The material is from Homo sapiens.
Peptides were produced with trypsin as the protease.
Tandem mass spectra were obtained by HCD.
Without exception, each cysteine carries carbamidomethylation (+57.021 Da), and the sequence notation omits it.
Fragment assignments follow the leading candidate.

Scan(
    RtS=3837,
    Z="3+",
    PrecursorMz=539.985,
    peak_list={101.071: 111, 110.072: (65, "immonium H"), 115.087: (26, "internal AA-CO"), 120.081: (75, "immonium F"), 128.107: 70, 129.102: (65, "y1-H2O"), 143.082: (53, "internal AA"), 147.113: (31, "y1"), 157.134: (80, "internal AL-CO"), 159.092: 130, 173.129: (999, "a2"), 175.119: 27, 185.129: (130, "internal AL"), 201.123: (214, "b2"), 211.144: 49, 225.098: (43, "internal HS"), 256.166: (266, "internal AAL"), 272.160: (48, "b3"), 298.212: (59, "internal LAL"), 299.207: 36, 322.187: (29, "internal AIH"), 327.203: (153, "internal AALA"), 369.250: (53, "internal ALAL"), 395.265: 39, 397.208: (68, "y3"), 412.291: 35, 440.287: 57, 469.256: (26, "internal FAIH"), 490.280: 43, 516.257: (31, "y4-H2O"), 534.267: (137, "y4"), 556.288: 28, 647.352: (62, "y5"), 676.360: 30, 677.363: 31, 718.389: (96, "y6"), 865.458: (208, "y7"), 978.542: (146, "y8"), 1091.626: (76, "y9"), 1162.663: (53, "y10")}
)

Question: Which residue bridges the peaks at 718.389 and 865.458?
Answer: The gap is 147.069, which matches phenylalanine (F), residue mass 147.068.

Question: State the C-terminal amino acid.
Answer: K = lysine.

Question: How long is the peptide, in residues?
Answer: Residue count: 15.

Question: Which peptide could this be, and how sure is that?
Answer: TVAALALLFAIHSYK
Confidence in the match: very strong, 99%
Other possibilities: none

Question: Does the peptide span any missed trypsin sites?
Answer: It has none.